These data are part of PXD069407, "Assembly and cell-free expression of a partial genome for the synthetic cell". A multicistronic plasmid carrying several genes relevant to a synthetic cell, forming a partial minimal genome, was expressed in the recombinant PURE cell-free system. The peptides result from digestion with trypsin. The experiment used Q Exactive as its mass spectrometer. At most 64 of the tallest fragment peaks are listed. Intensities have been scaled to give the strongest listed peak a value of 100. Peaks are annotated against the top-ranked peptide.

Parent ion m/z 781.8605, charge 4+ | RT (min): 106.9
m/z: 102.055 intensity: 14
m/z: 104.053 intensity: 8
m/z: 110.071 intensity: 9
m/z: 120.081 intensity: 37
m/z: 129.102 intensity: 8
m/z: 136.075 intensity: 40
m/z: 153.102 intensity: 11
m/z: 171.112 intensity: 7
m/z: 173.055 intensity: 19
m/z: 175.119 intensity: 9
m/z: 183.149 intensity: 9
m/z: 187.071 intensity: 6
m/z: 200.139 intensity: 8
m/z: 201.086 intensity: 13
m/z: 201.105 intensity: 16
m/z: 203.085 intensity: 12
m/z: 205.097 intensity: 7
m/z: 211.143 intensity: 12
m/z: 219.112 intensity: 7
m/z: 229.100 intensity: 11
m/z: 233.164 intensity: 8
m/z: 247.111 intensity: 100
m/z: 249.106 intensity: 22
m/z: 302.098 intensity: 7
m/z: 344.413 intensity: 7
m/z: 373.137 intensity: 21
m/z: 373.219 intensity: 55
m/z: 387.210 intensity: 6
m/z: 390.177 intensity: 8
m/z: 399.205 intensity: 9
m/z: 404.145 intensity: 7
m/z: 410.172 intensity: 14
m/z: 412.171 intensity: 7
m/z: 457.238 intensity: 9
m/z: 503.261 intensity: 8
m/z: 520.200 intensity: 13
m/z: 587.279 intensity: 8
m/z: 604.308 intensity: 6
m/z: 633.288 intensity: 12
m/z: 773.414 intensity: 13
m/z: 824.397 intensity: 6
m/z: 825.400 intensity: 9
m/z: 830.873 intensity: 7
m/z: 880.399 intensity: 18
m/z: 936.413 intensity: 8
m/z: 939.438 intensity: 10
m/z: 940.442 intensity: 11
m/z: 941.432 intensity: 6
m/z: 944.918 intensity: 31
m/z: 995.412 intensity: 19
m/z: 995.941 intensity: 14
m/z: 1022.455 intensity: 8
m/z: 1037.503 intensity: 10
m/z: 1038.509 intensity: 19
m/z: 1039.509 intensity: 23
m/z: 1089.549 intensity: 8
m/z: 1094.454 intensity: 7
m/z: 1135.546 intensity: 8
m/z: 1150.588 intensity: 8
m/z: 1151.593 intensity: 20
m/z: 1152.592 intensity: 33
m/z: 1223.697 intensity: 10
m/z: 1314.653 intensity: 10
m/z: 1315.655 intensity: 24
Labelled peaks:
102.055 imm E
104.053 imm M
110.071 imm H
120.081 imm F
173.055 b2
175.119 y1
302.098 b3
373.137 b4
373.219 y3
390.177 FGAN internal
399.205 PMAV internal
520.200 b5
633.288 b6
830.873 y13++
936.413 y15-NH3++
944.918 y15++
1022.455 b10
1094.454 y7
1135.546 b11
Best candidate: DGEAFLFGANITPMAVASTHVVC(+305.07)DPTR
Certainty: 0.85
Mods: glutathionylation on C23
Calculated mass: 3123.4100 Da
Matched intensity: 31%
Backbone bonds with an ion: 12 of 26
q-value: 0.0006
Measured neutral mass: 3123.413 Da